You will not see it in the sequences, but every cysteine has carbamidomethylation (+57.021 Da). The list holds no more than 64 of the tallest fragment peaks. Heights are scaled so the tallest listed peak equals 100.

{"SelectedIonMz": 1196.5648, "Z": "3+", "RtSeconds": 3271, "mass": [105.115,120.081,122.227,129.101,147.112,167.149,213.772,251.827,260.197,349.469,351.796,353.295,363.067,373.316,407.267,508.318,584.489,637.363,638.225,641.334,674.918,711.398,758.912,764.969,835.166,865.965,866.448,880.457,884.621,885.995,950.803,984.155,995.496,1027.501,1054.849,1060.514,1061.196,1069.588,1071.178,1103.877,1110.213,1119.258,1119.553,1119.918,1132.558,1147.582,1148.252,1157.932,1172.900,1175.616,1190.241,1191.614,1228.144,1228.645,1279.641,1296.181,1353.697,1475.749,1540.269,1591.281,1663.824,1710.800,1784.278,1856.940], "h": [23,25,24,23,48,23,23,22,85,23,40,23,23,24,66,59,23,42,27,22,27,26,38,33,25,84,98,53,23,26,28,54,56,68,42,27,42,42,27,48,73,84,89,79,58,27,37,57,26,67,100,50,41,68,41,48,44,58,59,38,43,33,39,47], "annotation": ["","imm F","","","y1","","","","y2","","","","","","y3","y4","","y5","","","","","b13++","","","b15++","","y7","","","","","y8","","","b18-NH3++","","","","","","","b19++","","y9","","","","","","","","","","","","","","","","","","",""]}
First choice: DDNPNLPRLVRPEVDVM[+15.9949]CTAFHDNEETFLK (0.90)
Calculated monoisotopic mass: 3586.6821 Da
Share of listed intensity explained: 26%
Bonds covered: 11 of 29
Source protein: Albumin (ALB, P02768)
Species: Homo sapiens
Stretches of unproven order: D1-E13, V14-D15, V16-T19, A20-F21, N24-E25

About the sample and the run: Sampled organism(s): Homo sapiens. Proteins were subjected to digestion with trypsin. Fragmented by HCD.